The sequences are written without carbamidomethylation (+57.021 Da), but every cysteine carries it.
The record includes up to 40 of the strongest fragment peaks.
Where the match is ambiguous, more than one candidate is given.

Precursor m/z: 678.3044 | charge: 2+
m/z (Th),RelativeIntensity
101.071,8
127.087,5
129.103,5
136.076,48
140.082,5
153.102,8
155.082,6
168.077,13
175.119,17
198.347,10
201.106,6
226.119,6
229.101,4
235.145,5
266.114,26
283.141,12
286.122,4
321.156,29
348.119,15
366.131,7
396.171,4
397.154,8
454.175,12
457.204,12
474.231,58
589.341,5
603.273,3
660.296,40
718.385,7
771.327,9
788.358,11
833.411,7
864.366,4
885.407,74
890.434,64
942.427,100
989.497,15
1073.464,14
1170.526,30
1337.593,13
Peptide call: QGPMGPQGEP(ox)GER (0.98)
Explained peaks:
| m/z | ion |
|---|---|
| 101.07 | a1 |
| 127.09 | internal-GP-CO |
| 155.08 | internal-GP |
| 168.08 | b2-H2O |
| 175.12 | y1 |
| 201.11 | internal-PM-CO |
| 226.12 | internal-PQ |
| 229.10 | internal-PM |
| 266.11 | b3-NH3 |
| 283.14 | b3 |
| 286.12 | internal-GPM |
| 396.17 | b4-H2O |
| 397.15 | b4-NH3 |
| 454.18 | b5-NH3 |
| 457.20 | y4-NH3 |
| 474.23 | y4 |
| 603.27 | y5 |
| 660.30 | y6 |
| 771.33 | y7-NH3 |
| 788.36 | y7 |
| 864.37 | b9-H2O |
| 885.41 | y8 |
| 942.43 | y9 |
| 1073.46 | y10 |
| 1170.53 | y11 |

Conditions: The sample material stems from Schistosoma mansoni. Proteolytic enzyme: trypsin.